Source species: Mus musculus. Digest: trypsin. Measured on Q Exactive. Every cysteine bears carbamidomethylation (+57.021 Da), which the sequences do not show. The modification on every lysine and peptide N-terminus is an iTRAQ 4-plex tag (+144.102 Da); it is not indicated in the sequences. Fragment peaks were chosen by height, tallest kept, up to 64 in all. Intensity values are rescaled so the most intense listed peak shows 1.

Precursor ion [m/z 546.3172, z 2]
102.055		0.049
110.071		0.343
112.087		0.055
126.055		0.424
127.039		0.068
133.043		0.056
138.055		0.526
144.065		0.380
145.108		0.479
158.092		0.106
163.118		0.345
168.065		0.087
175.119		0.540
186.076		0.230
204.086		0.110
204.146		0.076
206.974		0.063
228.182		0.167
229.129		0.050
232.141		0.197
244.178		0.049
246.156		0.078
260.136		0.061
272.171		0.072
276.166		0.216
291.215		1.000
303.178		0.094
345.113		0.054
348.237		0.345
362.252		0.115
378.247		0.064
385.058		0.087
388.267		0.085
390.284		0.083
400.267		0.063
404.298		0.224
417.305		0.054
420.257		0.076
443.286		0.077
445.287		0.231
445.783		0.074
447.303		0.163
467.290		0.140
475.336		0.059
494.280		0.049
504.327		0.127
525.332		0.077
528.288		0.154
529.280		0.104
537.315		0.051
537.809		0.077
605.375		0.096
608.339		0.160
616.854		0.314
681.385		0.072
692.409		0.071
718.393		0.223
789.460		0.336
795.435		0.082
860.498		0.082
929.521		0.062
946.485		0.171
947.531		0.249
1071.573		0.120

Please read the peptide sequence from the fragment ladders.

Precursor neutral mass is 1090.620 Da (m/z 546.3172, charge state 2+).

We read the y series from the C-terminus, starting from water plus a proton (19.018):
y1 291.215: +272.197 = K(+144.10)
y2 390.284: +99.069 = V
y3 447.303: +57.019 = G
y4 504.327: +57.024 = G
y5 605.375: +101.048 = T
y6 692.409: +87.034 = S
y7 789.460: +97.051 = P
y8 860.498: +71.038 = A
Step from the final y ion to the whole peptide (MH+): 231.13 = S with the terminal +144.10

b series, N-terminal residue first, counted from a proton (1.007):
b1 232.141: +231.134 = S with the terminal +144.10
b2 303.178: +71.037 = A

Assigned peptide SAPSTGGVK, theoretical mass 1090.623 Da.

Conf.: 99%
Assigned peaks: 291.215 is y1; 390.284 is y2; 447.303 is y3; 504.327 is y4; 605.375 is y5; 692.409 is y6; 789.460 is y7; 860.498 is y8; 232.141 is b1; 303.178 is b2; 204.146 is a1; 537.315 is prec-H2O²⁺; 537.809 is prec-NH3²⁺; 145.108 is intact tag